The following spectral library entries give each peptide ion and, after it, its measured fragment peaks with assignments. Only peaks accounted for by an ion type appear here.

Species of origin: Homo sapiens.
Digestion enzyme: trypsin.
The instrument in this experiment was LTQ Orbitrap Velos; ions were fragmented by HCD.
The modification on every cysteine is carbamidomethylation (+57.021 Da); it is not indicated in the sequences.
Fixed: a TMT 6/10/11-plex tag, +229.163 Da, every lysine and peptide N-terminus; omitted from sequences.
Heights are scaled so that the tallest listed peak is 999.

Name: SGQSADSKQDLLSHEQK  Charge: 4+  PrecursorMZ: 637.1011
101.071 64 imm(Q)
110.071 567 imm(H)
230.170 999 whole tag
376.276 646 y1
385.721 70 y4²⁺
502.282 93 b3
504.334 183 y2
589.314 63 b4
633.377 201 y3
688.382 76 DSKQ internal
731.881 362 b10²⁺
770.435 66 y4
775.378 110 b6
788.422 61 b11²⁺
844.963 51 b12²⁺
857.468 57 y5
Confidence: confident

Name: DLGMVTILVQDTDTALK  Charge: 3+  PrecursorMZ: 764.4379
230.170 999 whole tag
345.195 139 b1
376.276 794 y1
489.359 227 y2
515.303 310 b3
646.344 452 b4
661.445 176 y4
745.411 339 b5
828.448 544 b6-H2O
846.459 654 b6
877.522 142 y6
959.549 141 b7
1072.630 164 b8
Confidence: confident